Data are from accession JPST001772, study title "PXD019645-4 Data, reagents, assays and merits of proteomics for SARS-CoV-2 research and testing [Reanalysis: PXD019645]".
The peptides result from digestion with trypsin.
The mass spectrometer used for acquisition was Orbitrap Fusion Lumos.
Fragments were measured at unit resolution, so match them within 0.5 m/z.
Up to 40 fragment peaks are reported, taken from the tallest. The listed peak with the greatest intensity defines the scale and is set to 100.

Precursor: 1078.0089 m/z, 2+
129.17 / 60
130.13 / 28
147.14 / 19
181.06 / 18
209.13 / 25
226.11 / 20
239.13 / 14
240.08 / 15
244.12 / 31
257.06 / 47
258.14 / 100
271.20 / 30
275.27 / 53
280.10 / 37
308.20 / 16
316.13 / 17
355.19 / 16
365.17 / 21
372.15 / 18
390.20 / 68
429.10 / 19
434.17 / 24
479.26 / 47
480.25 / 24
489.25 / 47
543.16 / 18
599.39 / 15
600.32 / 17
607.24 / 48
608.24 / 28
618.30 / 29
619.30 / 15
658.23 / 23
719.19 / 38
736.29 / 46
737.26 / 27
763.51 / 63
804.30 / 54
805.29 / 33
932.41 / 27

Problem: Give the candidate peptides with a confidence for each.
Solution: [-17.0265]-QPVGNQEMENLKWEVDQK
How sure: almost certain

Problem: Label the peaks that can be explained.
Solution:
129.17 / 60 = y1-H2O+
130.13 / 28 = ?
147.14 / 19 = y1+
181.06 / 18 = a2+
209.13 / 25 = b2+
226.11 / 20 = ?
239.13 / 14 = ?
240.08 / 15 = ?
244.12 / 31 = ?
257.06 / 47 = y2-H2O+
258.14 / 100 = y2-NH3+
271.20 / 30 = ?
275.27 / 53 = y2+
280.10 / 37 = a3+
308.20 / 16 = b3+
316.13 / 17 = ?
355.19 / 16 = ?
365.17 / 21 = b4+
372.15 / 18 = y3-H2O+
390.20 / 68 = y3+
429.10 / 19 = ?
434.17 / 24 = ?
479.26 / 47 = b5+
480.25 / 24 = ?
489.25 / 47 = y4+
543.16 / 18 = ?
599.39 / 15 = ?
600.32 / 17 = y5-H2O+
607.24 / 48 = b6+
608.24 / 28 = ?
618.30 / 29 = y5+
619.30 / 15 = y5+ 13C
658.23 / 23 = ?
719.19 / 38 = b7-NH3+
736.29 / 46 = b7+
737.26 / 27 = b7+ 13C
763.51 / 63 = ?
804.30 / 54 = y6+
805.29 / 33 = y6+ 13C
932.41 / 27 = y7+

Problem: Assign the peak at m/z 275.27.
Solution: m/z 275.27 = y2+; the last 2 residues (QK), charge 1+.

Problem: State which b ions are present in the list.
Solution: b2, b3, b4, b5, b6 and b7.

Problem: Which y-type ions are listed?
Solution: y1, y2, y3, y4, y5, y6 and y7.

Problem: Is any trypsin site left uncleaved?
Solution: Count: 1. Location: after K12.